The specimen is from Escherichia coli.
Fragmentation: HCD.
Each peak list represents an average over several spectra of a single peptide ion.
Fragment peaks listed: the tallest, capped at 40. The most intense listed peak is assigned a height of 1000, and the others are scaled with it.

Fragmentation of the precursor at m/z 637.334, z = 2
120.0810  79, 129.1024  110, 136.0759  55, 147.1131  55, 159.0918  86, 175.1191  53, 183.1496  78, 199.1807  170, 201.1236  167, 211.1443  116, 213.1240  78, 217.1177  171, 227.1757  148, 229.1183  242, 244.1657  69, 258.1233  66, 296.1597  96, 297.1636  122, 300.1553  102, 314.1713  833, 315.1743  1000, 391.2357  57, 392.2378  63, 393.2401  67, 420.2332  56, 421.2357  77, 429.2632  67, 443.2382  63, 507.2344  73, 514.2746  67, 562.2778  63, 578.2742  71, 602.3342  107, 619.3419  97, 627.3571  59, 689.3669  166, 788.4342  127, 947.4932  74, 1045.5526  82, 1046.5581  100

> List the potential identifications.
- VEAWVSPNLMK - secure

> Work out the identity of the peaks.
229.1183 is b2, 201.1236 is a2, 689.3669 is y6, 788.4342 is y7, 129.1024 is y1-H2O, 602.3342 is y5, 300.1553 is b3, 1046.5581 is y9 13C, 159.0918 is immonium W, 1045.5526 is y9, 514.2746 is y9-H2O^2, 391.2357 is y3, 147.1131 is y1

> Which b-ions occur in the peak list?
b2 and b3.

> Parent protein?
UPF0597 protein YhaM (yhaM, P42626), residues 51 to 61.

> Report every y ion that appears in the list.
y1, y3, y5, y6, y7 and y9.